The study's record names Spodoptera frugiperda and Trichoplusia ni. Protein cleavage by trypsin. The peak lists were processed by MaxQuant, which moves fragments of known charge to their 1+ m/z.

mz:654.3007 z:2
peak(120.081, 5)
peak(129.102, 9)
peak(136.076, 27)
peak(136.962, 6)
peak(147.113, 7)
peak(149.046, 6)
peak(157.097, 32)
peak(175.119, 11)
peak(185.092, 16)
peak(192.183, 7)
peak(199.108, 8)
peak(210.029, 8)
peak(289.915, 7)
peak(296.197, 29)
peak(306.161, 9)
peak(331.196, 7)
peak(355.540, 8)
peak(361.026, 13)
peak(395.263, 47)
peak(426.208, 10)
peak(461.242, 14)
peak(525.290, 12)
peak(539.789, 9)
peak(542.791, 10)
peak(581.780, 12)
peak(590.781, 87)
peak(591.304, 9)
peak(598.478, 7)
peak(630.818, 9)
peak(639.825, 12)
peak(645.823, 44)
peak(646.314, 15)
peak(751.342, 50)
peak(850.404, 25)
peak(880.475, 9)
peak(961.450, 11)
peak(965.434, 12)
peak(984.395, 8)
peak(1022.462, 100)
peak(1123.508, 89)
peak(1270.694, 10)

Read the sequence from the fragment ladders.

The precursor appears at m/z 654.3007 with charge 2+; its neutral mass is 1306.587 Da.

Stepping through the y ions from the C-terminus, beginning from water plus a proton (19.018):
y1 175.119: +156.101 = R
y2 306.161: +131.042 = M
y4 591.304: +285.143 = a gap that could be E + R, or V + W
y5 751.342: +160.038 = C(+57.02)
y6 850.404: +99.062 = V
y7 965.434: +115.030 = D
y8 1022.462: +57.028 = G
y9 1123.508: +101.046 = T
Delta mass, final y ion to intact peptide (MH+): 184.09 = a gap that could be P + S

Combined: [184.09 Da]TGDVC[+57.0215][285.143 Da]MR. These steps give only the mass of each gap.

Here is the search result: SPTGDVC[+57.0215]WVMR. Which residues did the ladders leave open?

SP accounts for the 184.09 gap (calc. 184.085).
WV accounts for the 285.143 gap (calc. 285.148).
Peptide mass: 1306.580 Da (calculated).

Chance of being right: 90%
Annotated peaks: 1022.462 y8, 1123.508 y9, 751.342 y5, 157.097 a2, 850.404 y6, 185.092 b2, 965.434 y7, 175.119 y1, 591.304 y4, 306.161 y2, 199.108 PT internal